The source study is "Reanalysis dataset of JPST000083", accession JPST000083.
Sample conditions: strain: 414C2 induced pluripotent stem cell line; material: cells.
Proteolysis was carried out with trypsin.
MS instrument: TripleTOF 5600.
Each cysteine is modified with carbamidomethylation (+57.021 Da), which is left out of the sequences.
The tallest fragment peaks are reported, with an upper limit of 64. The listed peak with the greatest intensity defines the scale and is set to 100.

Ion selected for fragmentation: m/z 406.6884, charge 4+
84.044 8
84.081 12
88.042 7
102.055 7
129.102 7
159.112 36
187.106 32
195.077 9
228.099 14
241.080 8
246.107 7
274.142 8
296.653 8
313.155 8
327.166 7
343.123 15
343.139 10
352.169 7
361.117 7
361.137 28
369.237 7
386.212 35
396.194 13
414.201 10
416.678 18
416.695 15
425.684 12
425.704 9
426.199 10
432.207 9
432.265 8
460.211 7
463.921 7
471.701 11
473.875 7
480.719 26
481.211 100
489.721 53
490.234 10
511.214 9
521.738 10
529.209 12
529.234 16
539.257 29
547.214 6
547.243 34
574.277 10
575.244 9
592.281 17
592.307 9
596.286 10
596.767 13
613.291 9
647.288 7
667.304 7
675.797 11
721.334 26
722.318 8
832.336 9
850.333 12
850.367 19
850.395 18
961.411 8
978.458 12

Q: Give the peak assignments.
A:
mz,ion
432.265,y_3 +REK
592.281,y_4 +C
296.653,y_4++
721.334,y_5 +E
850.367,y_6 +E
425.684,y_6++
489.721,y_7++ +Q
539.257,y_8++ +V
596.767,y_9++ +D
647.288,y_10++ +T
675.797,y_11++ +G
187.106,b_2 +SV
274.142,b_3 +S
432.207,b_5 +GT
547.243,b_6 +D
129.102,y_1-H2O
574.277,y_4-H2O
352.169,y_5-H2O++
416.678,y_6-H2O++
961.411,y_7-NH3
480.719,y_7-H2O++
481.211,y_7-NH3++
313.155,b_4-H2O
414.201,b_5-H2O
529.234,b_6-H2O
159.112,a_2
228.099,internal SGT-H2O
246.107,internal SGT
361.137,internal SGTD
84.044,immonium E-H2O
84.081,immonium K-NH3
102.055,immonium E

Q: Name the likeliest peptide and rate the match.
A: SVSGTDVQEECREK
Reliability: 0.99

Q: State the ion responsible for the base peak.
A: m/z 481.211 is y_7-NH3++: the last 7 residues (QEECREK), charge 2+ after loss of ammonia.

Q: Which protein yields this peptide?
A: Nuclear autoantigenic sperm protein (NASP, P49321), residues 244 to 257.

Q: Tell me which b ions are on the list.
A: b2, b3, b5 and b6.